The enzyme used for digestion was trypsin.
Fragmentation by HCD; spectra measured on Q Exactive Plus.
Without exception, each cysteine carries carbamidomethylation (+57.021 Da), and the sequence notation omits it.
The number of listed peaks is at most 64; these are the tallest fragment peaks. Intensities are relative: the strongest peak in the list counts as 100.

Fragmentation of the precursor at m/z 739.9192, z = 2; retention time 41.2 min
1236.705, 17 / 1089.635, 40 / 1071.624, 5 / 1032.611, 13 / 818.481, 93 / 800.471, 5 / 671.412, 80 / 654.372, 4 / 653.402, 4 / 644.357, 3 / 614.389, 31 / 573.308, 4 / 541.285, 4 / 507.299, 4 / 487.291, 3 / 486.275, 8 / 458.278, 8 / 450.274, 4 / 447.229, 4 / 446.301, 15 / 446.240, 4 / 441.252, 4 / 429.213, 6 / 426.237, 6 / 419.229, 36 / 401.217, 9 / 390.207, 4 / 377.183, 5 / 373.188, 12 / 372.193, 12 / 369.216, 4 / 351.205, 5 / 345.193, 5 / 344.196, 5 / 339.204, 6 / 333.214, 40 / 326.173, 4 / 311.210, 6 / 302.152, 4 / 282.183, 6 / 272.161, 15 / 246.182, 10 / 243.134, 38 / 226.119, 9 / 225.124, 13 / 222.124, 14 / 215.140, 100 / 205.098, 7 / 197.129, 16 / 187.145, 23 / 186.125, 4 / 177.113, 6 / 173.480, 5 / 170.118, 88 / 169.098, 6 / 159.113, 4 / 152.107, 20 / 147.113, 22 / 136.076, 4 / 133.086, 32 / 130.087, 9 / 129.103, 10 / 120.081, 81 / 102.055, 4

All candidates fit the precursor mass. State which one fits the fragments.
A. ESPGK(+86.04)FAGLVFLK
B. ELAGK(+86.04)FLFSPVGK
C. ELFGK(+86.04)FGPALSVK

Option C: ELFGK(+86.04)FGPALSVK. The matched b and y ions number 1 for A, 4 for B and 13 for C.

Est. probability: 90%
Marked peaks: 102.055 -> a1; 120.081 -> imm. F; 129.103 -> y1-H2O; 130.087 -> y1-NH3; 147.113 -> y1; 169.098 -> int PA; 205.098 -> int FG; 215.140 -> a2; 225.124 -> b2-H2O; 226.119 -> int GPA; 243.134 -> b2; 246.182 -> y2; 272.161 -> int GK(+86.04); 282.183 -> int PAL; 302.152 -> int FGP; 333.214 -> y3; 339.204 -> int GPAL; 369.216 -> int PALS; 372.193 -> b3-H2O; 373.188 -> int FGPA; 390.207 -> b3; 419.229 -> a4; 429.213 -> b4-H2O; 446.301 -> y4; 447.229 -> b4; 614.389 -> y6; 653.402 -> y7-H2O; 671.412 -> y7; 800.471 -> y8-H2O; 818.481 -> y8; 1032.611 -> y9; 1071.624 -> y10-H2O; 1089.635 -> y10; 1236.705 -> y11